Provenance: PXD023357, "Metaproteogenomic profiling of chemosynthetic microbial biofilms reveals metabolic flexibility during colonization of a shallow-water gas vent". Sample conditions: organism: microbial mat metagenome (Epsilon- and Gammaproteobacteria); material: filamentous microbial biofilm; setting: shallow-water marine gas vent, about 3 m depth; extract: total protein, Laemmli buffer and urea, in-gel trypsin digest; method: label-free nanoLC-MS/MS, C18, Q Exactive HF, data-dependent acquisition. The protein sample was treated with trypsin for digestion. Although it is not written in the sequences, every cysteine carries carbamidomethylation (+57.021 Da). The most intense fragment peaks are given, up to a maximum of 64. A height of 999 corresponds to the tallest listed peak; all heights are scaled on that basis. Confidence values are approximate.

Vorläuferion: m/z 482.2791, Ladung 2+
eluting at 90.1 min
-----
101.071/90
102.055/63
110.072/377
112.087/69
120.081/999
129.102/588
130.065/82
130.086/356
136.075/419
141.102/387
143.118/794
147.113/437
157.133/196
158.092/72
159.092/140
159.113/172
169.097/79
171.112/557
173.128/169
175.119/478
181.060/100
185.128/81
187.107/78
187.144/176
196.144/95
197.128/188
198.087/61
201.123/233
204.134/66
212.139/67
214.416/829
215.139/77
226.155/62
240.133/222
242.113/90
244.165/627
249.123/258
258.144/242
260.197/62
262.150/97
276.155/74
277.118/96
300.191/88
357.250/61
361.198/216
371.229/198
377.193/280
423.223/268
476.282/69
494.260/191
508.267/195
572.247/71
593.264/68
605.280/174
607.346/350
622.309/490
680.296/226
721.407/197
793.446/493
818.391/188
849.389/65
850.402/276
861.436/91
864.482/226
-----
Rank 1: VASVLAFEK
Confidence in the match: secure, 99%
Modifications: none; Formula: C45H74N10O13; Monoisotopic mass: 962.5437 Da; Mass error: -0.0 ppm; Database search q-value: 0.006
Identified fragments:
102.055  Imm-E
120.081  Imm-F
129.102  y1-H2O
130.086  y1-NH3
143.118  a2
147.113  y1
171.112  b2
240.133  b3-H2O
258.144  b3
276.155  y2
300.191  int(SVL)
371.229  int(ASVL)
423.223  y3
494.260  y4
607.346  y5
793.446  y7
864.482  y8